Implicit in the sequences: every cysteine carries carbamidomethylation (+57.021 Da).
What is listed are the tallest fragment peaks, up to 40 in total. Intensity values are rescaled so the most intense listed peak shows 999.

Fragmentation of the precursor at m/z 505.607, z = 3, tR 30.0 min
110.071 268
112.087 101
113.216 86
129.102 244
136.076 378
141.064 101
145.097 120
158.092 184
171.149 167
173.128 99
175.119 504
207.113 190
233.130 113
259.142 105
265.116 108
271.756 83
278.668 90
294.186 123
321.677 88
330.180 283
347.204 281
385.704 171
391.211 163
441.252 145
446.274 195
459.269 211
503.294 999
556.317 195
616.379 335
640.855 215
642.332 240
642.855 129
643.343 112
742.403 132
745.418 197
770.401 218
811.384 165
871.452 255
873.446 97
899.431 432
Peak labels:
503.294: y5
175.119: y1
899.431: b8
136.076: imm. Y
616.379: y6
330.180: y3-NH3
347.204: y3
642.332: b6
770.401: b7
640.855: y12++
745.418: y7
446.274: y4
207.113: a2
158.092: y1-NH3
385.704: b7++
391.211: b3
742.403: a7
259.142: y2-NH3
112.087: imm. R-NH3
321.677: b6++
Sequence: AYRPPGQELGVATR
Posterior probability: 99%
Also possible: nothing close
Share of listed intensity explained: 65%; Cleavages seen: 9 of 13; Taxon: Homo sapiens; Termini: one end was not made by the enzyme; Order not shown by the fragments: A1-Y2, P4-G6, A12-T13

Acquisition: The sample derives from Homo sapiens. The digesting enzyme was trypsin. MS2 fragmentation method: HCD.